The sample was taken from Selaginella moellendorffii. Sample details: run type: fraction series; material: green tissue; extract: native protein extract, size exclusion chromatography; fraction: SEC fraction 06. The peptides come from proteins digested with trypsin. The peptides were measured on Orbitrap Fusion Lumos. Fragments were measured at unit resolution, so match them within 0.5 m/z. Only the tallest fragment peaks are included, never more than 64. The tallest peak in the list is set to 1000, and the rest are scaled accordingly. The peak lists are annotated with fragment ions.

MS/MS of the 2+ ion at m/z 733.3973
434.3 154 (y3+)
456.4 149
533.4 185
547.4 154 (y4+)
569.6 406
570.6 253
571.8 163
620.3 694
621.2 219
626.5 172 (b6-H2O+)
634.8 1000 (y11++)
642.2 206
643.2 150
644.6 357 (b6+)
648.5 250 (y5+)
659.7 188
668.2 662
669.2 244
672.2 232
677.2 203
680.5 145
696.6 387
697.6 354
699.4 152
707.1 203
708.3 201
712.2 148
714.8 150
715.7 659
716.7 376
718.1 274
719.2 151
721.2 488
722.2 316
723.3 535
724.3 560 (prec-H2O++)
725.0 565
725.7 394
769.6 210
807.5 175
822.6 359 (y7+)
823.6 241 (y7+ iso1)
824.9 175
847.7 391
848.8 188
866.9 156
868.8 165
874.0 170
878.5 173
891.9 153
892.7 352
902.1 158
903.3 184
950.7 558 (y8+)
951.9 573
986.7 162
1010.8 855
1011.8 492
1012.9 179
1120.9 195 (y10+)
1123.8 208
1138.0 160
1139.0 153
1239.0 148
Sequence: VVFGIQSSTLQMR (0.99)
Modifications: none | Elemental formula: C64H108N18O19S | Calculated monoisotopic mass: 1464.7759 Da | Precursor error: +2.8 ppm | Intensity explained: 21% | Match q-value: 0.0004 | Observed mass: 1464.780 Da | Order taken from the database: G4-I5, Q11-R13